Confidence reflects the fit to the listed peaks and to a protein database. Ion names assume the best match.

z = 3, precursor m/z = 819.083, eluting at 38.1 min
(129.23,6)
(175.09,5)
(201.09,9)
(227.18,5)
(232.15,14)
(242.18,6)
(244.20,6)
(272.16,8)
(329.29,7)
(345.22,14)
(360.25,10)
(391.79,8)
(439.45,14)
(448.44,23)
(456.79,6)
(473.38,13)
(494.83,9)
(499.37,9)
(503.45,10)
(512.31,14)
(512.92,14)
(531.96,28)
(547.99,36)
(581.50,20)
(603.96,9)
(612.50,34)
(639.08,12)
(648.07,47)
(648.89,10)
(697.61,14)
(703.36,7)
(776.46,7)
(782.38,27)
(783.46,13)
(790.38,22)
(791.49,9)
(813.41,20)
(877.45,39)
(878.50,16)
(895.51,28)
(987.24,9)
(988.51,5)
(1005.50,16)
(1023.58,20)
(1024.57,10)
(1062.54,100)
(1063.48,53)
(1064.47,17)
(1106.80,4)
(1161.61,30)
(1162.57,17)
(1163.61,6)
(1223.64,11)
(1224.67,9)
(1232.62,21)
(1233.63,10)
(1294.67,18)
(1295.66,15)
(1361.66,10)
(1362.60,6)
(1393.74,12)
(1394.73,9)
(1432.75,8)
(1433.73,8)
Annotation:
y(1): 175.09
b(2)-NH3: 227.18
y(2): 232.15
b(2): 244.20
b(3): 345.22
y(3): 360.25
b(7)++: 391.79
y(8)++ or b(8)-H2O++: 439.45
b(8)++: 448.44
y(4): 473.38
b(5): 499.37
y(9)++ or b(9)-H2O++: 503.45
b(9)++: 512.31
y(10)++: 531.96
b(10)++: 547.99
y(11)++: 581.50
b(11)++: 612.50
b(12)-H2O++: 639.08
b(12)++: 648.07
b(13)++: 697.61
y(6): 703.36
b(7): 782.38
b(7) M+1: 783.46
y(7): 790.38
y(7) M+1: 791.49
precursor-H2O+++: 813.41
y(8): 877.45
b(8): 895.51
y(9)-NH3: 988.51
y(9): 1005.50
b(9): 1023.58
b(9) M+1: 1024.57
y(10): 1062.54
y(10) M+1: 1063.48
y(21)++: 1106.80
y(11): 1161.61
y(11) M+1: 1162.57
b(11): 1223.64
b(11) M+1: 1224.67
y(12): 1232.62
y(12) M+1: 1233.63
b(12): 1294.67
b(12) M+1: 1295.66
y(13): 1361.66
y(13) M+1: 1362.60
b(13): 1393.74
b(13) M+1: 1394.73
y(14): 1432.75
b(14)-NH3: 1433.73
Plausible peptides:
1. SRTPGPWLQAEAVGQSSDDIKGR: firm, 99%
PTMs: none
Molecular formula: C104H167N33O36
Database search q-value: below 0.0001
From protein: WAS/WASL-interacting protein family member 3 (WIPF3, A6NGB9)
Residues: 451-473
Species: Homo sapiens
Order not shown by the fragments: S1-R2, P4-G5, P6-W7

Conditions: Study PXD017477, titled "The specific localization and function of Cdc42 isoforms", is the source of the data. The sample under study is from Homo sapiens. The study asks whether the two splice isoforms of CDC42, the ubiquitous (CDC42u) and the brain isoform (CDC42b), bind different partners. GFP-tagged constitutively active forms of each isoform, and a GFP-only control, were expressed in HEK cells and pulled down with GFP-Trap beads. Co-precipitated proteins were identified by LC-MS/MS with 4 replicates per condition. The sample: strain: HEK; material: cell lysate; extract: GFP-Trap immunoprecipitation, on-bead trypsin/LysC digest; time: 2 days after transfection. Digestion protease: trypsin. Instrument: Orbitrap Fusion; fragmentation: HCD. The fragment scans are low resolution (about ±0.5 m/z).